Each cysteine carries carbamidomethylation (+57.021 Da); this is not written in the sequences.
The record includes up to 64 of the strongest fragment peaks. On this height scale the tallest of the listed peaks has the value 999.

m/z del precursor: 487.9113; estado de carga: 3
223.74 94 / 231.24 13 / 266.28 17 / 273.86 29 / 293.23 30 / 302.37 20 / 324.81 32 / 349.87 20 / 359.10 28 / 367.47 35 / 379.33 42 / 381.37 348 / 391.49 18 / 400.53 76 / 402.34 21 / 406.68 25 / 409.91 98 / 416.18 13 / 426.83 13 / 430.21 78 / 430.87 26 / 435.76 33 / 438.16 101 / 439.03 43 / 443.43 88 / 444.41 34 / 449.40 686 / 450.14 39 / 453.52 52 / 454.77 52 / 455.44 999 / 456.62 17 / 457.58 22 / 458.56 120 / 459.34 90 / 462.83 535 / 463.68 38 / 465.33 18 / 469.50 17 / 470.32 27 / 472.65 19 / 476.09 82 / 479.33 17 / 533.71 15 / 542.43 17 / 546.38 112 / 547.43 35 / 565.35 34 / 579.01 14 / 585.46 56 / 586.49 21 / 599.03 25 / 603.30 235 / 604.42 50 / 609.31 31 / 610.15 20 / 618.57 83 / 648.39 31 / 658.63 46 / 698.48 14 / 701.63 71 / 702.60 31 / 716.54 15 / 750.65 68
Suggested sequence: KHIDAT(+79.97)LGSGNLR (prob. 99%)
PTMs: phosphorylation on T6
Formula: C58H101N20O22P
Calculated mass: 1460.7137 Da
Backbone bonds with an ion: 6 of 12
Observed mass: 1460.712 Da
Residues the ladder does not order: K1-H2, D4-A5, T6-L7, S9-G10, N11-R13
Assignments:
| m/z | ion |
|---|---|
| 402.34 | y3 |
| 546.38 | y5 |
| 603.30 | y6 |
| 302.37 | y6++ |
| 449.40 | y8++ |
| 599.03 | y11++ |
| 379.33 | b3 |
| 565.35 | b5 |
| 458.56 | b8++ |
| 618.57 | y12-H3PO4++ |
| 648.39 | b6-H3PO4 |
| 324.81 | b6-H3PO4++ |
| 381.37 | b7-H3PO4++ |
| 409.91 | b8-H3PO4++ |
| 453.52 | b9-H3PO4++ |
| 455.44 | p-H3PO4+++ |
| 604.42 | y6 13C |

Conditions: Species of origin: Arabidopsis thaliana. Recorded for this sample: material: guard cell protoplasts; extract: phosphopeptides (HAMMOC enrichment). Enzyme used for proteolysis: trypsin. MS used: LTQ Orbitrap. The fragment scans are low resolution (about ±0.5 m/z).